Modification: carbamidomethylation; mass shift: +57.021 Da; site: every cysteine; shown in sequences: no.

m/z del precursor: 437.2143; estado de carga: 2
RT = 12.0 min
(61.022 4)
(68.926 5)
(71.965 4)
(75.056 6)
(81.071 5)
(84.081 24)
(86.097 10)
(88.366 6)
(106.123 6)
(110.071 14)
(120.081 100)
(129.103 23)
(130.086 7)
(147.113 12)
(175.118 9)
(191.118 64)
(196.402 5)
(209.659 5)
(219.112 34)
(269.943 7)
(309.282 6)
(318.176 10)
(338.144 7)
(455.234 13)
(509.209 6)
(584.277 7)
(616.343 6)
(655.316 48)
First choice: AFAEHGNK (99%)
Modifications: none | Theoretical neutral mass: 872.4141 Da | Mass error: -0.0 ppm | Backbone bonds with an ion: 5 of 7 | Protein match: short-chain-enoyl-CoA hydratase (crt, E6MHW1) | Location: 78-85
Fragment annotation: [(147.11, "y1"), (318.18, "y3"), (455.23, "y4"), (584.28, "y5"), (655.32, "y6"), (219.11, "b2"), (129.10, "y1-H2O"), (130.09, "y1-NH3"), (191.12, "a2"), (338.14, "int. AEH"), (84.08, "imm K-NH3"), (110.07, "imm H"), (120.08, "imm F")]

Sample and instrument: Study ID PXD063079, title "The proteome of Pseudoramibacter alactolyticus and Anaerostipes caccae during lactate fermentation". Organisms in this study: Anaerostipes caccae and Pseudoramibacter alactolyticus. Recorded for this sample: material: cells; time: mid-exponential phase. enzyme=trypsin. The instrument in this experiment was Q Exactive; ions were fragmented by HCD.